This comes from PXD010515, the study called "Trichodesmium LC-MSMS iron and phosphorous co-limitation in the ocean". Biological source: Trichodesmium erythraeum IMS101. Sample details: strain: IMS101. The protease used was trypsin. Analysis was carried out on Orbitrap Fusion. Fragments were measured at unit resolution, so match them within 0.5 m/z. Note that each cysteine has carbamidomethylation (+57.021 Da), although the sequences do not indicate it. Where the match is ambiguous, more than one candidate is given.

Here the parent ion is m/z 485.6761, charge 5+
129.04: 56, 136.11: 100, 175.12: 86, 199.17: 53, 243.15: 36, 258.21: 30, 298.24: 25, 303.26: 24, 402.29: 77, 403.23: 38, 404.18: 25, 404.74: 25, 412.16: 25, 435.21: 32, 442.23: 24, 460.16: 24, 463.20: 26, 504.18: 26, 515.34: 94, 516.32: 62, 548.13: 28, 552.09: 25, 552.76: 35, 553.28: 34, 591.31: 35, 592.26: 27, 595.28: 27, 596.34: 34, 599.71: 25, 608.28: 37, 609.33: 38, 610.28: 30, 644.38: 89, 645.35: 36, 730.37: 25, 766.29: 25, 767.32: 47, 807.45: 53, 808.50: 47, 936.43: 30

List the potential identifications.
IIDKEIGLHTLSPAEYEIVKR (prob. 99%)

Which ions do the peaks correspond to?
Y immonium 136.11 | y1 175.12 | a2 199.17 | y4 2+ 258.21 | y2 303.26 | y3 402.29 | b11 3+ 412.16 | a4 or b8 2+ 442.23 | y8 2+ 504.18 | y4 515.34 | y14 3+ or y9 2+ 552.76 | y10 2+ 596.34 | y16 3+ 609.33 | y5 644.38 | y5 M+1 645.35 | y6 807.45 | y7 936.43